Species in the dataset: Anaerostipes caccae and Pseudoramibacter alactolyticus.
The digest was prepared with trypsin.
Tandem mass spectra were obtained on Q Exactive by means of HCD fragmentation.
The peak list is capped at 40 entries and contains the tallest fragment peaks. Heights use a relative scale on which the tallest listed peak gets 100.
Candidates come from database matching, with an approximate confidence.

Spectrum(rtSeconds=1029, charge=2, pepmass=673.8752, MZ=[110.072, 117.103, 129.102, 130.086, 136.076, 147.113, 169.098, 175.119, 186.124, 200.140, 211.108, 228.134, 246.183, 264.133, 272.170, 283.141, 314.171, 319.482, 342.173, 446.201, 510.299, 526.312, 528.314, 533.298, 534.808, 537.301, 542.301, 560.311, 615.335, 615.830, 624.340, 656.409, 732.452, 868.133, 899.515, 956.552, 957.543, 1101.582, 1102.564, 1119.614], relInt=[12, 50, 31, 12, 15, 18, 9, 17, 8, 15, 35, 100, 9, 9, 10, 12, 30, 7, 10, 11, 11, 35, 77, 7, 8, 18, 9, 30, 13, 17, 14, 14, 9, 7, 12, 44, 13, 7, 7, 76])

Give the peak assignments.
147.113,y1+ +K
246.183,y2+ +V
528.314,y5+ +PAN
656.409,y6+ +K
956.552,y10+
1119.614,y11+ +Y
560.311,y11++
624.340,y12++ +Q
228.134,b2+ +VQ
129.102,y1-H2O+
130.086,y1-NH3+
615.335,y12-H2O++
615.830,y12-NH3++
211.108,b2-NH3+
200.140,a2+
169.098,int(PA)
283.141,int(PAN)
136.076,immonium Y

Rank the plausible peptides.
VQYGGSVKPANVK (99%)

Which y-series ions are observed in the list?
y1, y2, y5, y6, y10, y11 and y12.